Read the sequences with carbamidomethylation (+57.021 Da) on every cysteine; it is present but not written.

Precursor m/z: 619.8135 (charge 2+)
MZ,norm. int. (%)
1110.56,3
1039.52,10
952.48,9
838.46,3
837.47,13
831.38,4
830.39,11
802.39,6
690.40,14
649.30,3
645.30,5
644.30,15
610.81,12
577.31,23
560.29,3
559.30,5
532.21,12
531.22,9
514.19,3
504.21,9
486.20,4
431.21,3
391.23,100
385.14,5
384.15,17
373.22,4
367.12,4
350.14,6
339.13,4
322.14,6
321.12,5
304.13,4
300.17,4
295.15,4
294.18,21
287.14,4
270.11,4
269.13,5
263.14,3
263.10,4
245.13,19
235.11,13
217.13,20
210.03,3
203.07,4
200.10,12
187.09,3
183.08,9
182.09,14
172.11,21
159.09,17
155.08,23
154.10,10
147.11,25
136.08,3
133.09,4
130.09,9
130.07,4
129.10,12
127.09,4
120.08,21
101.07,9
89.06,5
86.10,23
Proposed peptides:
  QASN[Deamidated]FLWPFK (prob. 0.99)
PTMs: deamidation on N4 | Chemical formula: C61H83N13O15 | Calculated mass: 1237.6132 Da | Matched intensity: 80% | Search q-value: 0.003 | From protein: 60S ribosomal protein L7 (FUG_LOCUS477604, A0A4E9EIP7) | Species: Gibberella zeae | Observed mass: 1237.612 Da | Order not shown by the fragments: none
Assignments:
86.10: immonium L/I
101.07: a1
120.08: immonium F
129.10: y1-H2O
130.09: y1-NH3
147.11: y1
159.09: immonium W
172.11: a2
182.09: b2-H2O
183.08: b2-NH3
200.10: b2
203.07: SN[Deamidated] internal
217.13: PF-CO internal
235.11: N[Deamidated]F-CO internal
245.13: PF internal
263.10: N[Deamidated]F internal
269.13: b3-H2O
270.11: b3-NH3
287.14: b3
294.18: y2
300.17: LW internal
350.14: SN[Deamidated]F internal
373.22: y3-H2O
384.15: b4-H2O
385.14: b4-NH3
391.23: y3
431.21: WPF internal
531.22: b5-H2O
532.21: b5-NH3
559.30: y4-H2O
560.29: y4-NH3
577.31: y4
610.81: precursor-H2O^2+
644.30: b6-H2O
690.40: y5
830.39: b7-H2O
837.47: y6
1039.52: y8
1110.56: y9

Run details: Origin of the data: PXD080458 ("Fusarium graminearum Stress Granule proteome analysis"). Taxon: Fusarium graminearum. The sample: extract: stress granule-enriched fraction. The peptides come from proteins digested with trypsin. Instrument of acquisition: Q Exactive.